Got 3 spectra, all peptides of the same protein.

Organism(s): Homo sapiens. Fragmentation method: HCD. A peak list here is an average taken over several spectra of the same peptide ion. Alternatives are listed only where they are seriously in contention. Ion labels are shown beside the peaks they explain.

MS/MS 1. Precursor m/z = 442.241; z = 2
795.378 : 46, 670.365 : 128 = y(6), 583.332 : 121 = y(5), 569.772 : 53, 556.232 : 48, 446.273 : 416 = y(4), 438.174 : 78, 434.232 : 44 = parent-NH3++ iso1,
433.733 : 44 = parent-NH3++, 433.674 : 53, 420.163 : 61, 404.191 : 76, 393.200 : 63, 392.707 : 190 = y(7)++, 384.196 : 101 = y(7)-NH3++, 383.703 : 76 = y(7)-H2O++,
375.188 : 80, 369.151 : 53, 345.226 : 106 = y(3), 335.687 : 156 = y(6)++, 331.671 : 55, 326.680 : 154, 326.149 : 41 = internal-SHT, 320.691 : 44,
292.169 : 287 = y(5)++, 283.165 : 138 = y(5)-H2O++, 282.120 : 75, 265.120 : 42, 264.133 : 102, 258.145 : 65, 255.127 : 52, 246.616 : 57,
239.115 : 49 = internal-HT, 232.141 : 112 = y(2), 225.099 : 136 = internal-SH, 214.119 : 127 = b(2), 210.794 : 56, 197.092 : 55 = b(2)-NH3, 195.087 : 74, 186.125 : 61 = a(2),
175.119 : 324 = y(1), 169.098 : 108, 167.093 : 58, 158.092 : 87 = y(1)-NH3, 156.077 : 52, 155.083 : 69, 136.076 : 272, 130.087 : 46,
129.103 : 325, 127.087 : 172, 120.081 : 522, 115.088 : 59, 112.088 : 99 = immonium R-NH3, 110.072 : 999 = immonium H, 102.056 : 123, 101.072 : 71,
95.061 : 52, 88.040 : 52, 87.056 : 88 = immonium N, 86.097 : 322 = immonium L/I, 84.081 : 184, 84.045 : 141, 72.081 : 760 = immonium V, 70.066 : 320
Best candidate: VNSHTIGR (firm)

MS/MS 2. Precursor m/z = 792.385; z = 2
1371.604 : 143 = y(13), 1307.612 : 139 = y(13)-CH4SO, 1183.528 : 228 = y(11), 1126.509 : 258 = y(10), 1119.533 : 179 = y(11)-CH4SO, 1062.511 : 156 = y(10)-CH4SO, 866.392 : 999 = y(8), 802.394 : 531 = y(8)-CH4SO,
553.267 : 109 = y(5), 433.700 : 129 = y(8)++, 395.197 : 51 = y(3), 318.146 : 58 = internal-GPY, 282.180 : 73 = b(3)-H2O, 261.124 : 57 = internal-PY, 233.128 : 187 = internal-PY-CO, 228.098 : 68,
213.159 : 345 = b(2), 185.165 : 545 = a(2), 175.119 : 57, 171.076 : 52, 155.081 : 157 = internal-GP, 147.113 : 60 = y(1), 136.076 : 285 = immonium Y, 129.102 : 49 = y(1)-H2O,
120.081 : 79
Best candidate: IVSTGPYPSESAM[Oxidation]TK (firm)

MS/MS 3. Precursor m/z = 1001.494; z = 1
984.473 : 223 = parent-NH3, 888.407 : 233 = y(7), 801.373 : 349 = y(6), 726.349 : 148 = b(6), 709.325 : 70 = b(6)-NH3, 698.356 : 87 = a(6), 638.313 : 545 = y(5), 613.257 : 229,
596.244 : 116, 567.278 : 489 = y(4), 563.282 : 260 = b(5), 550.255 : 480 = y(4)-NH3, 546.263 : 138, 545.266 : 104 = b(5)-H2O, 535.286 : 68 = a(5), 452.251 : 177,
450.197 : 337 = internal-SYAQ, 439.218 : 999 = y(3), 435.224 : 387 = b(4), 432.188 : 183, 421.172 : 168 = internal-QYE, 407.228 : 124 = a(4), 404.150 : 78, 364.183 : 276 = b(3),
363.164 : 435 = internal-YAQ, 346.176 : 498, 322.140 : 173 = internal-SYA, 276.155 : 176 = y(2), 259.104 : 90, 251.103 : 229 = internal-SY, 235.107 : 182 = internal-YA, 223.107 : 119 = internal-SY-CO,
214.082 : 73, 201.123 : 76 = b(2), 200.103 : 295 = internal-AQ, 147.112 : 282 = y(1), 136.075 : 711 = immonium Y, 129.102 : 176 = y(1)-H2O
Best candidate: ISYAQYEK (firm)

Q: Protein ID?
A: Protein-glutamine gamma-glutamyltransferase E (TGM3, Q08188).

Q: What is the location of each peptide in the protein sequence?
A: IVSTGPYPSESAMTK (57-71), VNSHTIGR (414-421), ISYAQYEK (555-562).

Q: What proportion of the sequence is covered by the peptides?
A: In residues: 31 of 693, or 4%.